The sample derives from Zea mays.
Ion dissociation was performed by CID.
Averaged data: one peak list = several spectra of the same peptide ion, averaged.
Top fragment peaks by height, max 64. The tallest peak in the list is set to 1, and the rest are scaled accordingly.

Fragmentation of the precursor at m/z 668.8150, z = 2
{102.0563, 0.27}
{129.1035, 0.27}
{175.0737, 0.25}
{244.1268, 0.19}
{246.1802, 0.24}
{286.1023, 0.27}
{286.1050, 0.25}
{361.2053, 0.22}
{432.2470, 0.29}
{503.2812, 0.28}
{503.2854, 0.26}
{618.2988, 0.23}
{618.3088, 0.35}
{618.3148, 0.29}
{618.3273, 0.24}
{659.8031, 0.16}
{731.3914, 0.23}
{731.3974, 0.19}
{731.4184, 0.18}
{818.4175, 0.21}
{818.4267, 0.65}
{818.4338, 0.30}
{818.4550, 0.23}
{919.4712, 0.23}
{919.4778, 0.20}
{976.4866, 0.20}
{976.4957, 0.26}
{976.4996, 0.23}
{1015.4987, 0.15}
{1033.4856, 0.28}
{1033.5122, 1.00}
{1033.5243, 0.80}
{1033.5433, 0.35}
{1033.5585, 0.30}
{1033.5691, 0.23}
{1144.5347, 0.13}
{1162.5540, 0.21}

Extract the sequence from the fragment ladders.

A precursor at m/z 668.8150 with charge 2+ means a neutral mass of 1335.615 Da.

y series from the C-terminal end, starting value H2O + H+ (19.018):
y2 246.1802: +227.1624 = perhaps K + V (order unknown)
y3 361.2053: +115.0251 = D
y4 432.2470: +71.0417 = A
y5 503.2812: +71.0342 = A
y6 618.3088: +115.0276 = D
y7 731.3914: +113.0826 = L/I
y8 818.4267: +87.0353 = S
y9 919.4712: +101.0445 = T
y10 976.4957: +57.0245 = G
y11 1033.5122: +57.0165 = G
y12 1162.5540: +129.0418 = E
From the last y ion to the whole peptide (MH+): 174.07 = maybe S + S

Result: [174.07 Da]EGGTSLDAAD[227.1624 Da], incomplete where a mass is shown. Mass does not tell L from I, so L stands for either.

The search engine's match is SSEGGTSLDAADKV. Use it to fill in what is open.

174.07 Da is SS, whose residues add up to 174.064.
227.1624 Da is KV, whose residues add up to 227.163.
Total: 1335.615 Da calculated, 1335.615 Da from the precursor.

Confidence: firm, 99%
Fragment ions: immonium E at 102.0563 | b2 at 175.0737 | int DK at 244.1268 | y2 at 246.1802 | b3-18 at 286.1023 | y3 at 361.2053 | y4 at 432.2470 | y5 at 503.2812 | y6 at 618.3088 | prec-18(2+) at 659.8031 | y7 at 731.3914 | y8 at 818.4267 | y9 at 919.4712 | y10 at 976.4957 | y11-18 at 1015.4987 | y11 at 1033.5122 | y12-18 at 1144.5347 | y12 at 1162.5540